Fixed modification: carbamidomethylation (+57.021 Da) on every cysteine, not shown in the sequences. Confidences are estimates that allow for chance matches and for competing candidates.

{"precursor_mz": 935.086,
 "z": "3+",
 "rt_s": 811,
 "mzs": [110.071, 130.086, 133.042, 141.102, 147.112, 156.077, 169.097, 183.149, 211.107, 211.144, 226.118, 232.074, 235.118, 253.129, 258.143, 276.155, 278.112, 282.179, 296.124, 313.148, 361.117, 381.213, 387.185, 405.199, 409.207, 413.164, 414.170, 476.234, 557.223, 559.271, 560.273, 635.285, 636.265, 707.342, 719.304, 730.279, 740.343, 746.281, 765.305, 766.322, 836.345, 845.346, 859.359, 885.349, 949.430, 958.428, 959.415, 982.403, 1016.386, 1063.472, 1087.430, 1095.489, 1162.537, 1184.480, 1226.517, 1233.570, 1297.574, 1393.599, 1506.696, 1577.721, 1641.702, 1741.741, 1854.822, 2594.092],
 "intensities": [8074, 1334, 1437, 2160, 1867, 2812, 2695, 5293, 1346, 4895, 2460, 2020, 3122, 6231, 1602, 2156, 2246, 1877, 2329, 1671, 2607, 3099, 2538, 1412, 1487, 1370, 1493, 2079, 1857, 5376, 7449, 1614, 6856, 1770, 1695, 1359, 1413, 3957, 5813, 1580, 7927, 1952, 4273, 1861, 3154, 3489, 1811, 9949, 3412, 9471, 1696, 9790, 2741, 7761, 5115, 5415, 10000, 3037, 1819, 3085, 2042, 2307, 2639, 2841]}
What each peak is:
  147.112 y1 +K
  276.155 y2 +E
  405.199 y3 +E
  476.234 y4 +A
  636.265 y5 +C
  765.305 y6 +E
  836.345 y7 +A
  949.430 y8 +L
  1063.472 y9 +N
  1162.537 y10 +V
  1233.570 y11 +A
  1393.599 y12 +C
  1506.696 y13 +L
  1577.721 y14 +A
  211.144 b2 +LP
  282.179 b3 +A
  859.359 b9
  958.428 b10 +V
  1095.489 b11 +H
  1226.517 b12 +M
  1297.574 b13 +A
  1641.702 b16 +LCA
  1854.822 b18 +VN
  130.086 y1-NH3
  258.143 y2-H2O
  387.185 y3-H2O
  183.149 a2
  141.102 internal PA-CO
  169.097 internal PA
  226.118 internal PAG
  232.074 internal AC
  313.148 internal PAGS
  361.117 internal AEC
  110.071 imm. H
  133.042 imm. C(cam)
Leading candidate: LPAGSACSDVHMALCAVNLAECAEEK
Estimated probability: 99%
Lower-ranked matches: none close
Modifications: only the fixed ones; Theoretical neutral mass: 2802.2445 Da; Share of listed intensity explained: 61%; Observed mass: 2802.236 Da

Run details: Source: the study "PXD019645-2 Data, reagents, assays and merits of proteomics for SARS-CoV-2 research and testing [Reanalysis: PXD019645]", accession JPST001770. Protein cleavage by trypsin. Note that the instrument was Orbitrap Fusion Lumos.